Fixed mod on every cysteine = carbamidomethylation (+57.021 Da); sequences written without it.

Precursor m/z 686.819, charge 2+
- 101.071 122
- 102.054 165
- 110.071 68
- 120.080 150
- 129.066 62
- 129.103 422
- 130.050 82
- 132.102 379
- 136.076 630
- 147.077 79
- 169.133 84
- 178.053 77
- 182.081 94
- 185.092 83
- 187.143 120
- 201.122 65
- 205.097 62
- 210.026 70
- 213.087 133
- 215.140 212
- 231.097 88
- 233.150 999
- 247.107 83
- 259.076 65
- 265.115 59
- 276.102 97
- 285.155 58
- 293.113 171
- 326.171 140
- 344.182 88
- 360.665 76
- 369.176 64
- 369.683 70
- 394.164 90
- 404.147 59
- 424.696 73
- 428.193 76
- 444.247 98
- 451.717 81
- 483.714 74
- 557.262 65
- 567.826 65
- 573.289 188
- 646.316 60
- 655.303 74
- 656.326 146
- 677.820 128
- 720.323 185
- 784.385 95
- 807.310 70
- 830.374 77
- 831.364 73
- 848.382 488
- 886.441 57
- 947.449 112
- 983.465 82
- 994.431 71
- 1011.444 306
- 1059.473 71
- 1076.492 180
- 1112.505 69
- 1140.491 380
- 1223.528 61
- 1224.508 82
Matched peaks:
mz,ion
132.102,y1 +L
233.150,y2 +T
444.247,b4
573.289,b5 +E
720.323,b6 +M[+15.9949]
360.665,b6²⁺
848.382,b7 +Q
424.696,b7²⁺
1011.444,b8 +Y
1140.491,b9 +E
215.140,y2-H2O
344.182,y3-H2O
656.326,b6-CH4SO
784.385,b7-CH4SO
830.374,b7-H2O
831.364,b7-NH3
947.449,b8-CH4SO
994.431,b8-NH3
1076.492,b9-CH4SO
1223.528,b10-H2O
1224.508,b10-NH3
677.820,parent-H2O²⁺
213.087,internal-ET-H2O
231.097,internal-ET
276.102,internal-M[+15.9949]Q
293.113,internal-YE
394.164,internal-YET
101.071,immonium Q
102.054,immonium E
136.076,immonium Y
Likeliest peptide: KSDLEM[+15.9949]QYETL (prob. 0.99)
Modified residues: oxidation on M6; Theoretical neutral mass: 1371.6228 Da; Matched intensity: 67%; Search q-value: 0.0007; From protein: Keratin, type I cytoskeletal 9 (KRT9, P35527); Taxon: Homo sapiens; Measured neutral mass: 1371.623 Da; Order not shown by the fragments: K1-L4

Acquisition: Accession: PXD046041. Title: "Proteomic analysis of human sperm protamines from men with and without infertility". The sample was prepared from Homo sapiens. Experimental condition: material: sperm; extract: acid-extracted protamines, gel bands of protamine 1 and 2. Enzyme: chymotrypsin. Spectra from Orbitrap Fusion Lumos.